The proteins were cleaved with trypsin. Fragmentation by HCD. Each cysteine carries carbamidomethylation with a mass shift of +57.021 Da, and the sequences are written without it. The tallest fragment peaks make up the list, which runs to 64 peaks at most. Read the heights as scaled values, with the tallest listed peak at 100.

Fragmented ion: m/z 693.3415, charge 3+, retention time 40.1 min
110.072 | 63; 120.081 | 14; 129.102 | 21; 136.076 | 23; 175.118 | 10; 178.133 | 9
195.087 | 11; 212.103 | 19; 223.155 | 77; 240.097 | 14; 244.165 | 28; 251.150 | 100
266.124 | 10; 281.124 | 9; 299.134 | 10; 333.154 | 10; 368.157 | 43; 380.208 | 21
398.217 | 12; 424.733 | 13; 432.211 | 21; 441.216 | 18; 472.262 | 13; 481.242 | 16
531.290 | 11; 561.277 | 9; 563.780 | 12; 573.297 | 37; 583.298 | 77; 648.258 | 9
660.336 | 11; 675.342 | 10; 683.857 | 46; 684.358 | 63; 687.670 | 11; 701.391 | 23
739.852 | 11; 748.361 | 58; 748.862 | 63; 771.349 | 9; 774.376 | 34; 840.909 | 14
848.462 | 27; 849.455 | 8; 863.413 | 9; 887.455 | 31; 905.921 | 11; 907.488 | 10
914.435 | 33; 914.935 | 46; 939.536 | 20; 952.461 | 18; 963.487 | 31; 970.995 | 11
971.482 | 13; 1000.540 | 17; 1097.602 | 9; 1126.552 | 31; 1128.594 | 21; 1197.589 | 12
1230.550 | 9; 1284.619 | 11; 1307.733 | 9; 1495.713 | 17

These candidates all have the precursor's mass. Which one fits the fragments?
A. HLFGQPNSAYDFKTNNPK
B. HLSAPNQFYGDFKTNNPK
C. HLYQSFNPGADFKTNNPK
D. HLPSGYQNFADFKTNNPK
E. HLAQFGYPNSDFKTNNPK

A; HLFGQPNSAYDFKTNNPK. The number of matched b and y ions is 20 for A, 11 for B, 10 for C, 10 for D and 10 for E.

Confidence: 0.99
Fragment annotation: {"110.072": "Imm-H", "120.081": "Imm-F", "129.102": "y_1-H2O", "136.076": "Imm-Y", "212.103": "internal PN", "223.155": "a_2", "244.165": "y_2", "251.150": "b_2", "281.124": "internal PNS-H2O", "299.134": "internal PNS", "333.154": "internal FGQ", "380.208": "b_3-H2O", "398.217": "b_3", "424.733": "y_7(2+)", "432.211": "b_8-H2O(2+)", "441.216": "b_8(2+)", "563.780": "y_9(2+)", "573.297": "y_5", "583.298": "b_5", "648.258": "internal PNSAYD", "687.670": "precursor-NH3(3+)", "701.391": "y_6", "739.852": "y_13-NH3(2+)", "748.361": "y_13(2+)", "748.862": "y_13(2+) M+1", "840.909": "y_15(2+)", "848.462": "y_7", "863.413": "b_8-H2O", "905.921": "y_16-NH3(2+)", "914.435": "y_16(2+)", "914.935": "y_16(2+) M+1", "952.461": "b_9", "963.487": "y_8", "1126.552": "y_9", "1197.589": "y_10", "1230.550": "b_11", "1284.619": "y_11", "1495.713": "y_13"}